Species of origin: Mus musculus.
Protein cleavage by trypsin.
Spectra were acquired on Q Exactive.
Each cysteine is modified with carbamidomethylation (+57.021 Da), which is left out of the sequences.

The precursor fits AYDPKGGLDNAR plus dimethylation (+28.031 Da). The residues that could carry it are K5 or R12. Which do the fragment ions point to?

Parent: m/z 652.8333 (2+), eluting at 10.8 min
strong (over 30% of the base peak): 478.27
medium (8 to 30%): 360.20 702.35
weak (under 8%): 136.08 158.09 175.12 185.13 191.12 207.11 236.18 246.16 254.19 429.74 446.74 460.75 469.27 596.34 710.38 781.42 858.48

The ions y1 at 175.12, y3 at 360.20 and y7 at 702.35 fit K5 and not R12. Assigned site K5: AYDPK(me2)GGLDNAR.

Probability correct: 0.90
Peaks accounted for:
| m/z | ion |
|---|---|
| 175.12 | y1 |
| 246.16 | y2 |
| 360.20 | y3 |
| 702.35 | y7 |
| 858.48 | y8 |
| 429.74 | y8^2+ |
| 478.27 | y9^2+ |
| 158.09 | y1-NH3 |
| 469.27 | y9-H2O^2+ |
| 207.11 | a2 |
| 254.19 | internal-PK(me2) |
| 596.34 | internal-PK(me2)GGLD |
| 136.08 | immonium Y |